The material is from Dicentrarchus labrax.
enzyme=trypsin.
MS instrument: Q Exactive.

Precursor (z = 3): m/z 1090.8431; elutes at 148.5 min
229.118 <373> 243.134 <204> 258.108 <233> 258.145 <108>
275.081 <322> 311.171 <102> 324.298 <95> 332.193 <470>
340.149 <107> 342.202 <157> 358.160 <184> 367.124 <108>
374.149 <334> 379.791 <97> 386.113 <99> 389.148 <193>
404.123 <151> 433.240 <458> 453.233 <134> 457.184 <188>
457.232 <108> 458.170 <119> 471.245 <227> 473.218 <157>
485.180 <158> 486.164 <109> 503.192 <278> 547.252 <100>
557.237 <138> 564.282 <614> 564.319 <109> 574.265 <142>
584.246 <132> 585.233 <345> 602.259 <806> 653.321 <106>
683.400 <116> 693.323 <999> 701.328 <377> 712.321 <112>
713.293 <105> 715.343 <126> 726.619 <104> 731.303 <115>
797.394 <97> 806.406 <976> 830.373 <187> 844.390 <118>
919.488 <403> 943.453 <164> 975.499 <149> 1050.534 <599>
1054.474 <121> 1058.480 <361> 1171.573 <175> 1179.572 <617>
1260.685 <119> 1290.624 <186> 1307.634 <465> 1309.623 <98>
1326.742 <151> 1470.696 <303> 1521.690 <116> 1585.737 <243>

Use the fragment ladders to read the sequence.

The precursor sits at m/z 1090.8431 with charge 3+, so the neutral mass is 3269.507 Da.

Series: y; read from: C-terminus; start: water plus a proton (19.018):
y? 332.193: +313.175 = a gap that this step does not resolve
y? 433.240: +101.047 = T
y? 564.282: +131.042 = M
y? 693.323: +129.041 = E
y? 806.406: +113.083 = L/I
y? 919.488: +113.082 = L/I
y? 1050.534: +131.046 = M
y? 1179.572: +129.038 = E
y? 1307.634: +128.062 = Q
y? 1470.696: +163.062 = Y
MH+ exceeds the last y ion by 1799.82, corresponding to a gap that this step does not resolve

Stepping through the b ions from the N-terminus, beginning from a proton (1.007):
b2 229.118: +228.111 = a gap, perhaps D + L/I, or E + V, or M + P
b3 389.148: +160.030 = C(+57.02)
b4 503.192: +114.044 = N
b5 602.259: +99.067 = V
b6 701.328: +99.069 = V
b7 830.373: +129.045 = E
b8 943.453: +113.080 = L/I
b9 1058.480: +115.027 = D
b10 1171.573: +113.093 = L/I
b? 1585.737: +414.164 = a gap that this step does not resolve

From b 1585.737, y 1470.696 and the neutral mass: 215.09 = a gap, perhaps N + T, or Q + S

Partial sequence: <gap 228.111>C[Carbamidomethyl]NVVELDL<gap 414.164><gap 215.09>YQEMLLEMT<gap 313.175>. L stands for leucine or isoleucine, which have the same mass.

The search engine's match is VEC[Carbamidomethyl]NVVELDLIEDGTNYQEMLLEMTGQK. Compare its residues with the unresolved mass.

228.111 Da is VE, whose residues add up to 228.111.
414.164 Da is IEDG, whose residues add up to 414.175.
215.09 Da is TN, whose residues add up to 215.091.
313.175 Da is GQK, whose residues add up to 313.175.
Its calculated mass is 3269.514 Da, and the precursor gives 3269.507.

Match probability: 0.99
Identified fragments: y6 = 693.323, y7 = 806.406, b5 = 602.259, y10 = 1179.572, y5 = 564.282, y9 = 1050.534, y3 = 332.193, y11 = 1307.634, y4 = 433.240, y8 = 919.488, b6 = 701.328, b2 = 229.118, b9 = 1058.480, b5-NH3 = 585.233, int(C[Carbamidomethyl]NV) = 374.149, int(C[Carbamidomethyl]N) = 275.081, y12 = 1470.696, b4 = 503.192, b14 = 1585.737, int(QE) = 258.108, int(ELDL) = 471.245, int(EL) = 243.134, b3 = 389.148, b7 = 830.373, int(ELD) = 358.160, b10 = 1171.573, b8 = 943.453, b4-H2O = 485.180, int(C[Carbamidomethyl]NVV) = 473.218, int(VEL) = 342.202, int(EC[Carbamidomethyl]N) = 404.123, a5 = 574.265, b5-H2O = 584.246, b4-NH3 = 486.164, y2-NH3 = 258.145, int(VELD) = 457.232, int(ELD-H2O) = 340.149, y5-NH3 = 547.252, int(EC[Carbamidomethyl]N-H2O) = 386.113